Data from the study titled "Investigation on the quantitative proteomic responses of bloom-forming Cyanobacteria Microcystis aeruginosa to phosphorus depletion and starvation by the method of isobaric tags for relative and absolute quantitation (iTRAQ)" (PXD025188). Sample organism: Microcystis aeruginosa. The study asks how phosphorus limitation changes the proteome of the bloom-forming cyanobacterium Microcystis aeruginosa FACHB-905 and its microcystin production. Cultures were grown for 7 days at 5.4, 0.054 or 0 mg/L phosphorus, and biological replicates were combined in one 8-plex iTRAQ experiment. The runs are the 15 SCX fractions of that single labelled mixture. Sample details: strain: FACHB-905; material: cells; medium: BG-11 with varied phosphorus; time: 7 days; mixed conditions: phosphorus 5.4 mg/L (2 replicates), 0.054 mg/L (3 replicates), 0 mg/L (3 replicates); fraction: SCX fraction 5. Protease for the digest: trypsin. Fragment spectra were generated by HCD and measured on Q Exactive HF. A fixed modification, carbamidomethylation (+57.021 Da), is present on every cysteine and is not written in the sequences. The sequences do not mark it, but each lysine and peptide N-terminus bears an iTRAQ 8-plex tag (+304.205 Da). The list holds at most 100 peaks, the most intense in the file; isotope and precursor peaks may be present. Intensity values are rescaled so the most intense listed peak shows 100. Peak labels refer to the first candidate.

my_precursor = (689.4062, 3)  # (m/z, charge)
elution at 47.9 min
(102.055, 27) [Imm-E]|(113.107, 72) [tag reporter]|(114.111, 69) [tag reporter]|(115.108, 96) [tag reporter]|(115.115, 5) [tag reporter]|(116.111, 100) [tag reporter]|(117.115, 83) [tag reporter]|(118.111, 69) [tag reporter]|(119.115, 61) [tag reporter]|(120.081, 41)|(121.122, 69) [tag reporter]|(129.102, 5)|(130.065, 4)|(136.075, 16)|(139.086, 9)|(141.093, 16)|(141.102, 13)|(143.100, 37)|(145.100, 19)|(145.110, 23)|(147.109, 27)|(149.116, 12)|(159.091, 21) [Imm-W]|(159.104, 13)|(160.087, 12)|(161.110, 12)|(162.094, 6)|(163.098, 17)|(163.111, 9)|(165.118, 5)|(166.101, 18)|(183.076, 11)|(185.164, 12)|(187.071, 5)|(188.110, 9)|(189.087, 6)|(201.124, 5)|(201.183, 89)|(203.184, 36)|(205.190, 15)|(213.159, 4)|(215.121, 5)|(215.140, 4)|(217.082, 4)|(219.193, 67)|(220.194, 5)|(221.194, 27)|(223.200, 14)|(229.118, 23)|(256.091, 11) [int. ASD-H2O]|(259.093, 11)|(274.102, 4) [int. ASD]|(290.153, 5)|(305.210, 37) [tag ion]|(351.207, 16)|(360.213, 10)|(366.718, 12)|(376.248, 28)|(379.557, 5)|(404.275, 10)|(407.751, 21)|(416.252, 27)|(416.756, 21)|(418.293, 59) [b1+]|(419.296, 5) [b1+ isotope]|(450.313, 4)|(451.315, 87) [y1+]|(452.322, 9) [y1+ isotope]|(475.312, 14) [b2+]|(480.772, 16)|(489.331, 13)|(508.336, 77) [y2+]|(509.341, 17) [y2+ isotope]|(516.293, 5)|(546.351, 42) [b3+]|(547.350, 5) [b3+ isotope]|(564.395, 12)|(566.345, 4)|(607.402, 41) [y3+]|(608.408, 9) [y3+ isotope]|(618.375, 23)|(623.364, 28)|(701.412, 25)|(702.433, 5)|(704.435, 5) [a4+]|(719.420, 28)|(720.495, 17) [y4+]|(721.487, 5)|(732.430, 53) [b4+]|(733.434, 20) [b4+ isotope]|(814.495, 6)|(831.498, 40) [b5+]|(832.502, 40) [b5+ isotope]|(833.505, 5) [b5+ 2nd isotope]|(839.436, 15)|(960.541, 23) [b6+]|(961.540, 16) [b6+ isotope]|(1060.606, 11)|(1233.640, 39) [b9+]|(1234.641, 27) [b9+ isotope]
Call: IGAWVEASDILVGK
Conf.: near certain
Other candidates: none close
Mods: only the fixed ones | Chemical formula: C81[13C]14H156N22[15N]2O26 | Calculated mass: 2065.2033 Da | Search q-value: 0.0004